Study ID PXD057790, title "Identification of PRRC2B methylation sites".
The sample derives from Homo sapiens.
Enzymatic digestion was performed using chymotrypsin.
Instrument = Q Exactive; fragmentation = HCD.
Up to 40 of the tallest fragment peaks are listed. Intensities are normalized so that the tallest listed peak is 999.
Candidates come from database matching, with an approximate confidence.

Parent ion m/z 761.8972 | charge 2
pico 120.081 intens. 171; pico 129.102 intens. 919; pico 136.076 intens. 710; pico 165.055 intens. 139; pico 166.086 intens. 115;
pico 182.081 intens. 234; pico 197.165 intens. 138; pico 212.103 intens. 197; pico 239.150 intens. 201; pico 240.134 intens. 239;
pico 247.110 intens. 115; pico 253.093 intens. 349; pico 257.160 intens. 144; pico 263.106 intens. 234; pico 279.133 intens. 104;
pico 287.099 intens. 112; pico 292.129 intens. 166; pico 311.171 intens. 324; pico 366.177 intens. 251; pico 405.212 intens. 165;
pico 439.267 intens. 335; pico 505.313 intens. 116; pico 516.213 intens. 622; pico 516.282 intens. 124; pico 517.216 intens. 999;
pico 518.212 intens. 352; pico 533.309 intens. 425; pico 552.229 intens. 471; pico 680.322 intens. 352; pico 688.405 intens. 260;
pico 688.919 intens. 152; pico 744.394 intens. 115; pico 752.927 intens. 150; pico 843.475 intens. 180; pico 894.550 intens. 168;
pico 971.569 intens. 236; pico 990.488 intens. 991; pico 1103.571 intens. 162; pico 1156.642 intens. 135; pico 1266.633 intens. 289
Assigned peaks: 166.086: y1 +F, 552.229: y5, 680.322: y6 +K, 990.488: y9 +PNV, 1103.571: y10 +L, 1266.633: y11 +Y, 257.160: b2 +KQ, 533.309: b4 +YL, 744.394: b6 +PN, 843.475: b7 +V, 971.569: b8 +K, 239.150: b2-H2O, 240.134: b2-NH3, 516.282: b4-NH3, 505.313: a4, 212.103: internal PN, 292.129: internal QY, 311.171: internal PNV, 405.212: internal QYL, 439.267: internal PNVK, 120.081: immonium F, 136.076: immonium Y
Candidates: {"KQYLPNVKPDSSF": "99%"}
Chemical formula: C70H107N17O21; Share of listed intensity explained: 53%; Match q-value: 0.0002; From protein: ER membrane protein complex subunit 1 (EMC1, Q8N766); Position in protein: 558-570; Residues whose order the peaks leave open: K1-Q2, P5-N6, P9-S12